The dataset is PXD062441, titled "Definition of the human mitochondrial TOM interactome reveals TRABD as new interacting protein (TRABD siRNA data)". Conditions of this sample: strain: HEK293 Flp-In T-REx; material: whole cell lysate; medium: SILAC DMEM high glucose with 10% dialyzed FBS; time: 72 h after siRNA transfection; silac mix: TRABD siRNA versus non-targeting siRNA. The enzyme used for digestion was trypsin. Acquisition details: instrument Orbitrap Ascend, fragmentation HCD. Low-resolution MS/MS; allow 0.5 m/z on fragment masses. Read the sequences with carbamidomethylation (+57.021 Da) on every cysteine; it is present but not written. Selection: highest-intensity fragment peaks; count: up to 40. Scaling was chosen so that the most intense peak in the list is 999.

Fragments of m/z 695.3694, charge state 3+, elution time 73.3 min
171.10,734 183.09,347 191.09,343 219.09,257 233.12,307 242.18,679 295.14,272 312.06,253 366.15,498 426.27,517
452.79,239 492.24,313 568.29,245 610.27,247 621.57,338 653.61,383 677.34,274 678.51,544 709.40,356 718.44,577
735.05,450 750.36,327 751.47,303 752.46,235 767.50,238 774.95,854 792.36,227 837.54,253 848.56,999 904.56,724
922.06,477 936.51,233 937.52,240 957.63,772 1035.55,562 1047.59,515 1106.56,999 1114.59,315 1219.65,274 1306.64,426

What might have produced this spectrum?
AVAFFLESIAMHDIIAAEK[Label:13C(6)15N(2)]
Match confidence: 99%

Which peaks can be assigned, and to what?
{"b2": 171.10, "b3": 242.18, "y4": 426.27, "y8++": 452.79, "y11++": 610.27, "y12++": 653.61, "y13++": 718.44, "y7": 767.50, "y14++": 774.95, "a8": 837.54, "y15++": 848.56, "y8": 904.56, "y16++": 922.06, "y17++": 957.63, "y9": 1035.55, "y10": 1106.56, "y11": 1219.65, "y12": 1306.64}

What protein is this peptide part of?
DNA-dependent protein kinase catalytic subunit (PRKDC, P78527), residues 1293 to 1311.

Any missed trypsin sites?
No, none.

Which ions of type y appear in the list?
y4, y7, y8, y9, y10, y11, y12, y13, y14, y15, y16 and y17.

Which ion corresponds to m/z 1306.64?
mz=1306.64; ion=y12; description=the last 12 residues (SIAMHDIIAAEK), charge 1+